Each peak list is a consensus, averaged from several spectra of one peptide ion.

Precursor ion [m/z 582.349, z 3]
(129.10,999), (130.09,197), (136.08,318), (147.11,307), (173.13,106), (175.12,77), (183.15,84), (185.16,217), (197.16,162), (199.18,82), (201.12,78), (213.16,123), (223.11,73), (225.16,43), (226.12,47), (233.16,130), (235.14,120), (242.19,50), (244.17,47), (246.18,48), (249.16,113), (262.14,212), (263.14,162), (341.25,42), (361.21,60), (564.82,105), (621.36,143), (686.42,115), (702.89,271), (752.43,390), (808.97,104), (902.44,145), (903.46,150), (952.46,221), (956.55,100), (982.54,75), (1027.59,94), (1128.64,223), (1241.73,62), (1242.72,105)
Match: KIVYITAGTRPAIVDK [99%]
Mods: none
Molecular formula: C80H137N21O22
Calculated mass: 1744.0247 Da
Backbone bonds with an ion: 10 of 15
From protein: PTS system glucitol/sorbitol-specific EIIB component (srlE, P56580)
Protein positions: 26-41
Species: Escherichia coli
Stretches of unproven order: G8-I13
Ions assigned:
129.10,y(1)-H2O
130.09,y(1)-NH3
136.08,imm(Y)
147.11,y(1)
185.16,int IV-CO
213.16,int IV
225.16,b(2)-NH3
235.14,int VY-CO
242.19,b(2)
262.14,y(2)
263.14,int VY
341.25,b(3)
361.21,y(3)
564.82,y(11)(2+)
621.36,y(12)(2+)
702.89,y(13)(2+)
752.43,y(14)(2+)
808.97,y(15)(2+)
956.55,y(9)
1027.59,y(10)
1128.64,y(11)
1241.73,y(12)

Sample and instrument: Species: Escherichia coli. Method used for fragmentation: HCD.